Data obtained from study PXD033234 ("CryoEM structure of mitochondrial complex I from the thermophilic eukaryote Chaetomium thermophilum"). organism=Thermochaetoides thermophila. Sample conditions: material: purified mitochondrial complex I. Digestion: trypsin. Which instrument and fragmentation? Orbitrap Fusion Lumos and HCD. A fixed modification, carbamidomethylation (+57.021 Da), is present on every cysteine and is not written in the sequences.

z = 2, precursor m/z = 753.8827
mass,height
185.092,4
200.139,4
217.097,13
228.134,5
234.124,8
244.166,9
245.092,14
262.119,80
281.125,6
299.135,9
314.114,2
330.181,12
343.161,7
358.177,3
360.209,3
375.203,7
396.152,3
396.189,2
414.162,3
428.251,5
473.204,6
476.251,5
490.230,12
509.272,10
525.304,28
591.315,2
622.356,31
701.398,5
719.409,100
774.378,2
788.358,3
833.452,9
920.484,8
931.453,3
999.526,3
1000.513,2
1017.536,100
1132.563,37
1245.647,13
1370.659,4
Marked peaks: {"y2": 244.166, "y4": 428.251, "y5": 525.304, "y6": 622.356, "y7": 719.409, "y7 2+": 360.209, "y8": 833.452, "y9": 920.484, "y10": 1017.536, "y10 2+": 509.272, "y11": 1132.563, "y12": 1245.647, "b2": 262.119, "b3": 375.203, "b4": 490.230, "b7": 788.358, "y7-H2O": 701.398, "y10-H2O": 999.526, "y10-NH3": 1000.513, "b2-NH3": 245.092, "b3-NH3": 358.177, "b4-NH3": 473.204, "a2": 234.124, "int PS": 185.092, "int NI-CO": 200.139, "int NI": 228.134, "int PSN-H2O": 281.125, "int PSN": 299.135, "int NID": 343.161, "int PSNP": 396.189, "int DPSN": 414.162, "int PPPPS": 476.251}
Putative IDs: {"FNIDPSNPPPPSPK": "99%"}
Mods: none
Elemental formula: C69H103N17O21
Monoisotopic mass: 1505.7514 Da
Precursor mass error: -0.4 ppm
Explained intensity: 93%
Cleavages seen: 10 of 13
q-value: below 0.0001
Neutral mass: 1505.751 Da
Order taken from the database: F1-N2, P11-S12, P13-K14